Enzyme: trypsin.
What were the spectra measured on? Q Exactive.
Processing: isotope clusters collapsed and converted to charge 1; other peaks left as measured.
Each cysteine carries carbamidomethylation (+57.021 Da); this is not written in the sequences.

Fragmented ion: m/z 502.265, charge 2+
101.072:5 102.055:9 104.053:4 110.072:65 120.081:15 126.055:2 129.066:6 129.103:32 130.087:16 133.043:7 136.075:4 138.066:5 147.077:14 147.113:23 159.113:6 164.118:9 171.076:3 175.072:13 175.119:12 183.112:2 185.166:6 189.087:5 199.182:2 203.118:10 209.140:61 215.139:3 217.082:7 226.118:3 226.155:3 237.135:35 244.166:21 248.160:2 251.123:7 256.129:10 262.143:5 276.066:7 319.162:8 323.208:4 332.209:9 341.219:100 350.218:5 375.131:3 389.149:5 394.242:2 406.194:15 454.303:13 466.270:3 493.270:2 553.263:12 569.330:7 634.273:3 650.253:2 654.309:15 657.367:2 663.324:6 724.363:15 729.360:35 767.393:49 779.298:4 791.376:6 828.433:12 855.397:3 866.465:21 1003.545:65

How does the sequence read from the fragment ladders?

Converting the precursor at m/z 502.265 (2+) to neutral mass gives 1002.515 Da.

For the y series, read from the C-terminus and start from water plus a proton (19.018):
y1 147.113: +128.095 = K
y2 262.143: +115.030 = D
y3 319.162: +57.019 = G
y4 406.194: +87.032 = S
y5 553.263: +147.069 = F
y6 654.309: +101.046 = T
y7 767.393: +113.084 = L/I
y8 866.465: +99.072 = V
Subtract the last y ion from the whole peptide (MH+): 137.06 = H

The b series goes from the N-terminus, and its starting value is a proton (1.007):
b2 237.135: +236.128 = a gap that fits H + V (order open)
b3 350.218: +113.083 = L/I

The spectrum is assigned to HVITFSGDK, calculated mass 1002.513 Da. Caveat: nothing in these steps tells L from I.

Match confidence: 0.99
Peak identities: imm. H (110.072), a2 (209.140), y7 (767.393), b2 (237.135), y1-H2O (129.103), y1 (147.113), y8 (866.465), y1-NH3 (130.087), y6 (654.309), imm. F (120.081), y4 (406.194), y5 (553.263), b3-H2O (332.209), y3 (319.162), b3 (350.218), y2 (262.143), internal IT (215.139)